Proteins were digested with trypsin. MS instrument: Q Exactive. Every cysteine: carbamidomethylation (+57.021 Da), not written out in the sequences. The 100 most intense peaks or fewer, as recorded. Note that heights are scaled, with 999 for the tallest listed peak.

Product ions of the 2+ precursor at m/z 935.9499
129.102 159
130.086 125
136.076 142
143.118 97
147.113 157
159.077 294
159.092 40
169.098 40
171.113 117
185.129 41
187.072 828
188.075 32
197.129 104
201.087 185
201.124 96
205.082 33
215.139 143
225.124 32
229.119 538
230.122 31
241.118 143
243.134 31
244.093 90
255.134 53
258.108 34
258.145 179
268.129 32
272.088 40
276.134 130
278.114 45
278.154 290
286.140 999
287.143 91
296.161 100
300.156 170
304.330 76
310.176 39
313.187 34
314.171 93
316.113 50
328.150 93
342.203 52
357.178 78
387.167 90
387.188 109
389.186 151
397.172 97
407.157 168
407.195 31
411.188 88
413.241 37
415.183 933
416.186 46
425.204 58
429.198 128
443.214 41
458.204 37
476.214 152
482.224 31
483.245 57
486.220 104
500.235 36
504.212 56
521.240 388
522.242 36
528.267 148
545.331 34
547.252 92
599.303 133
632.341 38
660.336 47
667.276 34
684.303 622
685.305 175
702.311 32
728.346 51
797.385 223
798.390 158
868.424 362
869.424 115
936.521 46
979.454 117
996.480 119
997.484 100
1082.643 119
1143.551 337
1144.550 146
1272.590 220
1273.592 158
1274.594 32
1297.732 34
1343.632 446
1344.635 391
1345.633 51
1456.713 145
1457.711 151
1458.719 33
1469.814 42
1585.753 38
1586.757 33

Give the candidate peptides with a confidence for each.
DAVEIAEFQAIYNEMK
Probability: 0.99

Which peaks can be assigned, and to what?
286.140 = b3 | 415.183 = b4 | 187.072 = b2 | 684.303 = y5 | 229.119 = internal VE | 1343.632 = y11 | 1344.635 = y11 isotope | 521.240 = y4 | 868.424 = y7 | 1143.551 = y9 | 159.077 = a2 | 278.154 = y2 | 797.385 = y6 | 1272.590 = y10 | 201.087 = internal AE | 258.145 = a3 | 685.305 = y5 isotope | 300.156 = internal AVE | 407.157 = internal YNE | 129.102 = y1-H2O | 1273.592 = y10 isotope | 798.390 = y6 isotope | 147.113 = y1 | 476.214 = internal AEFQ | 389.186 = y3-H2O | 1457.711 = y12 isotope | 528.267 = b5 | 1144.550 = y9 isotope | 1456.713 = y12 | 215.139 = internal EI-CO | 136.076 = immonium Y | 599.303 = b6 | 276.134 = internal FQ | 130.086 = y1-NH3 | 996.480 = y8 | 171.113 = internal AV | 979.454 = y8-NH3 | 869.424 = y7 isotope | 387.188 = a4 | 296.161 = internal EIA-H2O | 997.484 = y8 isotope | 397.172 = b4-H2O | 143.118 = internal AV-CO | 201.124 = internal VE-CO | 314.171 = internal EIA | 287.143 = b3 isotope | 244.093 = internal NE | 504.212 = y4-NH3 | 342.203 = internal VEI | 1345.633 = y11 2nd isotope | 728.346 = b7 | 416.186 = b4 isotope | 278.114 = internal YN | 185.129 = internal IA | 443.214 = internal EIAE | 1585.753 = y13 | 413.241 = internal AVEI | 522.242 = y4 isotope | 667.276 = y5-NH3 | 313.187 = internal QAI | 1586.757 = y13 isotope | 1458.719 = y12 2nd isotope | 188.075 = b2 isotope | 268.129 = b3-H2O | 1274.594 = y10 2nd isotope | 225.124 = internal EI-H2O | 230.122 = internal VE isotope | 407.195 = y3 | 243.134 = internal EI

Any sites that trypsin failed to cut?
None.

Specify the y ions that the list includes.
y1, y2, y3, y4, y5, y6, y7, y8, y9, y10, y11, y12 and y13.

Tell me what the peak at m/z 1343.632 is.
The signal at m/z 1343.632 corresponds to y11, namely the last 11 residues (AEFQAIYNEMK), charge 1+.

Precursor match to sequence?
The deviation from the calculated m/z of 935.9482 is +1.8 ppm.